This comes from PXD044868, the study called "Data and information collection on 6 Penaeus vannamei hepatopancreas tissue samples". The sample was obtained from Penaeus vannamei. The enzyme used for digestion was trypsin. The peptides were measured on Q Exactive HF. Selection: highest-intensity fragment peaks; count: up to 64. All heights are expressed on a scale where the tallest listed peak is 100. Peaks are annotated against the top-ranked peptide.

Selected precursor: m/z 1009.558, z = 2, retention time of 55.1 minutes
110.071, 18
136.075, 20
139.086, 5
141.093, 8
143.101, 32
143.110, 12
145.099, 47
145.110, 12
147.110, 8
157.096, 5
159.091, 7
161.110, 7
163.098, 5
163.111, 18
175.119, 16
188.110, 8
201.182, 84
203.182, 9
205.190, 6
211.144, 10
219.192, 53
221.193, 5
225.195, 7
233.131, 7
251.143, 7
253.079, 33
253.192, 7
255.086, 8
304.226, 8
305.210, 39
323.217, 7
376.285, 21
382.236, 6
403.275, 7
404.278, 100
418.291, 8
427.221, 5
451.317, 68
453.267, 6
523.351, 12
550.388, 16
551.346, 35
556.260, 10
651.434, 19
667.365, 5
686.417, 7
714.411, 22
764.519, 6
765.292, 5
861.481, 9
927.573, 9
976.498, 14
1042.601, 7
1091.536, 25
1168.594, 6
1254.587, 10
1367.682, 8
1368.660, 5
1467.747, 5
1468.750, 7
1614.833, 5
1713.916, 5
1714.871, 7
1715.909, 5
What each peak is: 451.317 is y1, 550.388 is y2, 651.434 is y3, 764.519 is y4, 927.573 is y5, 1042.601 is y6, 1467.747 is y9, 1614.833 is y10, 404.278 is b1, 551.346 is b2, 714.411 is b3, 861.481 is b4, 976.498 is b5, 1091.536 is b6, 1254.587 is b7, 1367.682 is b8, 1468.750 is b9, 376.285 is a1, 523.351 is a2, 686.417 is a3, 136.075 is imm Y, 305.210 is intact tag
Proposed peptide: (itraq8)-VFYFDDYLTVK(itraq8) (confidence 99%)
Monoisotopic mass: 2017.1022 Da; Share of listed intensity explained: 46%; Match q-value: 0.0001; Organism: Penaeus vannamei; Peptide ends: one end was not made by the enzyme; Residues the ladder does not order: none